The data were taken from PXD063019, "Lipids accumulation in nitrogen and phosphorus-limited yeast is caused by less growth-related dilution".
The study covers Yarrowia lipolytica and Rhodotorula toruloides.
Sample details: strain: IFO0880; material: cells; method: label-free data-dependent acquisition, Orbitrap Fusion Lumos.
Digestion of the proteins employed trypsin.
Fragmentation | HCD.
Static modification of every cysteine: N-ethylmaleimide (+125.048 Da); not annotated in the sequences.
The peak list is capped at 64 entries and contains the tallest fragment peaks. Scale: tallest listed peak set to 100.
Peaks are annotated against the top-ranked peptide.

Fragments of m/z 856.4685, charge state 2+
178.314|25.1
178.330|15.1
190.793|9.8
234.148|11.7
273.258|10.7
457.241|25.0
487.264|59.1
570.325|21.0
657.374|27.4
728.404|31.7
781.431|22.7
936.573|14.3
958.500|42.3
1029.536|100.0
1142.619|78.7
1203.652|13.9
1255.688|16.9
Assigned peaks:
487.26: y4
657.37: y6
728.40: y7
958.50: y9
1029.54: y10
1142.62: y11
457.24: b5
570.33: b6
Possible sequences:
1) AVTNALIATEAGLPNTR, probability 90%
Error: -2.3 ppm; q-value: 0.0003; Precursor neutral mass: 1710.922 Da